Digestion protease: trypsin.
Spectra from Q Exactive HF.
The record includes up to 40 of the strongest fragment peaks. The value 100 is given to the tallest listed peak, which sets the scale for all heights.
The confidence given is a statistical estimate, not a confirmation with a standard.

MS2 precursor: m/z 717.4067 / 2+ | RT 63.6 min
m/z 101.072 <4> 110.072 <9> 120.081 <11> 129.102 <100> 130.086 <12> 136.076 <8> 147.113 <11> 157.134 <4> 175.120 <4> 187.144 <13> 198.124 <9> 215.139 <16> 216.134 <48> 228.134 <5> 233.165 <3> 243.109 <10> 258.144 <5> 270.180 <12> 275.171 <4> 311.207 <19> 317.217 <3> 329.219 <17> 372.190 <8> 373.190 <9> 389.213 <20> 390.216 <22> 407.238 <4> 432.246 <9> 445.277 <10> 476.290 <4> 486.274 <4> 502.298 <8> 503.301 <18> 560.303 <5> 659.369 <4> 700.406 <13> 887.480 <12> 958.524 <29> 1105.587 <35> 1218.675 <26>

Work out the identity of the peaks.
129.10 -> y1-H2O; 216.13 -> b2; 1105.59 -> y10; 958.52 -> y9; 1218.68 -> y11; 311.21 -> b3-H2O; 329.22 -> b3; 887.48 -> y8; 130.09 -> y1-NH3; 120.08 -> imm. F; 147.11 -> y1; 445.28 -> y4; 198.12 -> b2-H2O; 560.30 -> y5; 476.29 -> b4; 659.37 -> y6; 101.07 -> imm. Q; 317.22 -> y3

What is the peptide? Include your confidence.
SKLFADIVDQAVK (0.99)

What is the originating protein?
tRNA-dihydrouridine synthase (dusB, A0AAD4A0G5, Microbacterium maritypicum), residues 129 to 141; it is shared, with other genes numbering 1.

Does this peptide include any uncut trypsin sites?
Missed sites: 1, after K2.

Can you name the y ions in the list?
y1, y3, y4, y5, y6, y8, y9, y10 and y11.

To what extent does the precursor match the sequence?
m/z (calc) = 717.4036; error = +4.4 ppm.